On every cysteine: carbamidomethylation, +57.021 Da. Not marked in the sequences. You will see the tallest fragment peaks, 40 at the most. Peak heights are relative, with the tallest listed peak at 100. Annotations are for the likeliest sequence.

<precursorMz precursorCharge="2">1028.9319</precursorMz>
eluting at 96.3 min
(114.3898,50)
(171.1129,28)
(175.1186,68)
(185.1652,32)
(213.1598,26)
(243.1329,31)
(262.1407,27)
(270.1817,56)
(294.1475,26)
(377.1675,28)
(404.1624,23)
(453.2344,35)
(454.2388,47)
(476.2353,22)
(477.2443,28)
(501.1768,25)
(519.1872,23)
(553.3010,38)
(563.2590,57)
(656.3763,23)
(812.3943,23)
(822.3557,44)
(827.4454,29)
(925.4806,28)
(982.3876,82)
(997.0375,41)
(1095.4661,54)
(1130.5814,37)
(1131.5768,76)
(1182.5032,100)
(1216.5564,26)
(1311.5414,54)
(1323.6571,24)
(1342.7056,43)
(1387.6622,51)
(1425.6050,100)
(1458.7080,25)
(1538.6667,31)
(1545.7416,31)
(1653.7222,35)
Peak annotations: 175.1186 is y_1 | 563.2590 is y_4 | 822.3557 is y_6 | 982.3876 is y_7 | 1095.4661 is y_8 | 1182.5032 is y_9 | 1311.5414 is y_10 | 1425.6050 is y_11 | 1538.6667 is y_12 | 1653.7222 is y_13 | 404.1624 is b_5 | 519.1872 is b_6 | 501.1768 is b_6-H2O
Putative peptide: SGMGADLNESLCCVCLDR
Match confidence: 0.99
Theoretical neutral mass: 2055.8482 Da | Mass error: +0.5 ppm | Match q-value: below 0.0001

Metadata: Digestion of the proteins employed trypsin. These are HCD spectra.